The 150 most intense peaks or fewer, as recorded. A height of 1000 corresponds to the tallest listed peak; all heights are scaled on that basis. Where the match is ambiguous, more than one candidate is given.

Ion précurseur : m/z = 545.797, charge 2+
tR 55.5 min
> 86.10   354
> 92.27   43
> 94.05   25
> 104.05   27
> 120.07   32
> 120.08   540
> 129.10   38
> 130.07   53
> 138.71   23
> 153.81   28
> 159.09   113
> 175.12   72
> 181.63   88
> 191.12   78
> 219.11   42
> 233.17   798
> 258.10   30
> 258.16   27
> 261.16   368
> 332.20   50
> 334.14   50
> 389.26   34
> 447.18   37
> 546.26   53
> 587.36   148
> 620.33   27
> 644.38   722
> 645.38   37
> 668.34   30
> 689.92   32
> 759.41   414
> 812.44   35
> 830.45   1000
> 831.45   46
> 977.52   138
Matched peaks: 830.45 = y8, 233.17 = a2, 644.38 = y6, 120.08 = immonium F, 759.41 = y7, 261.16 = b2, 86.10 = immonium L/I, 587.36 = y5, 977.52 = y9, 191.12 = internal FA-CO, 175.12 = y1, 332.20 = b3, 831.45 = y8 isotope, 219.11 = internal FA, 645.38 = y6 isotope, 812.44 = y8-H2O, 389.26 = y3
Best hit: LFADGPTTIR
Conf.: 99%
Close rivals: n/a
Modified residues: none
Formula: C49H79N13O15
Monoisotopic mass: 1089.5819 Da
Explained intensity: 87%
Backbone bonds with an ion: 7 of 9
Termini: one end was not made by the enzyme

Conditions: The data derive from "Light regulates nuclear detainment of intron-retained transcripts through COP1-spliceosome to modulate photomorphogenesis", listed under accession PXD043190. Taxon: Arabidopsis thaliana. Enzyme used for proteolysis: trypsin. MS instrument: Orbitrap Fusion | fragmentation: HCD.